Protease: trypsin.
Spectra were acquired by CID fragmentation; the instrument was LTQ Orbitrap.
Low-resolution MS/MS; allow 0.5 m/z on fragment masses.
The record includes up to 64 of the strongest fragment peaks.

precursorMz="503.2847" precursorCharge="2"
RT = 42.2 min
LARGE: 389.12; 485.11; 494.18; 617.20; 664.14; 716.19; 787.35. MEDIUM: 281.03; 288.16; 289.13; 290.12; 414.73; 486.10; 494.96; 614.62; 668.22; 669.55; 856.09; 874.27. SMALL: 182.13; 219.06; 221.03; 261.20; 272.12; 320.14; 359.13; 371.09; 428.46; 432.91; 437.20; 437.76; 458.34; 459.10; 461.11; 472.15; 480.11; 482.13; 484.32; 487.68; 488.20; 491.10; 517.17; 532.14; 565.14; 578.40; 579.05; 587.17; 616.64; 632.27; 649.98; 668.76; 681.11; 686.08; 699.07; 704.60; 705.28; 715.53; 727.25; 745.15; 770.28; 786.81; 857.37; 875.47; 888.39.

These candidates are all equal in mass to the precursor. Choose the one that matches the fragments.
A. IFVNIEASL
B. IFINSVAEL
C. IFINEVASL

(C)

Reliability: 99%
Interpreted peaks:
p-H2O^2 494.18
b6 716.19
b5 617.20
y4 389.12
b7 787.35
b8 874.27
y3 290.12
y4-H2O 371.09
y2 219.06
y7-H2O 727.25
y6 632.27
b8-NH3 857.37
b4 488.20
b2 261.20
y3-H2O 272.12
b7-NH3 770.28